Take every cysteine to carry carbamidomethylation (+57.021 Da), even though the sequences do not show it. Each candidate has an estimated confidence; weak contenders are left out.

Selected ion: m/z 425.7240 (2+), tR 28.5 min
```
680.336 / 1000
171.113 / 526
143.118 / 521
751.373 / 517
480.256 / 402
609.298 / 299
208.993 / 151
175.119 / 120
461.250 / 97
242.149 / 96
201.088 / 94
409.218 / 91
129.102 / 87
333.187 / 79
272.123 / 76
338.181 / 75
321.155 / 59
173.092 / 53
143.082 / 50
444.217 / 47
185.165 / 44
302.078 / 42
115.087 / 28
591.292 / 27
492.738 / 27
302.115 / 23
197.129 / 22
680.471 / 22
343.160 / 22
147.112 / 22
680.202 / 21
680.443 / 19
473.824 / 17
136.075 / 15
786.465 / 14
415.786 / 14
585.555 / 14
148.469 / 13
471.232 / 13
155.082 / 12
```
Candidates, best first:
1) VAAEAAYR [confident]
Mods: none
Chemical formula: C37H59N11O12
Calculated monoisotopic mass: 849.4345 Da
Error: -1.2 ppm
Backbone bonds with an ion: 7 of 7
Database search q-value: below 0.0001
Protein: cysteine-S-conjugate beta-lyase (BSQ49_09950, A0A3S6QQV0)
Species: Liquorilactobacillus hordei
Order not shown by the fragments: none
Assignments: 115.087 -> AA-28 internal, 136.075 -> immonium Y, 143.082 -> AA internal, 143.118 -> a2, 171.113 -> b2, 173.092 -> AE-28 internal, 175.119 -> y1, 201.088 -> AE internal, 242.149 -> b3, 272.123 -> AAE internal, 321.155 -> y2-17, 338.181 -> y2, 343.160 -> AAEA internal, 409.218 -> y3, 480.256 -> y4, 591.292 -> y5-18, 609.298 -> y5, 680.336 -> y6, 751.373 -> y7

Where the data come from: Digestion was done with trypsin. These are HCD spectra acquired on Q Exactive HF.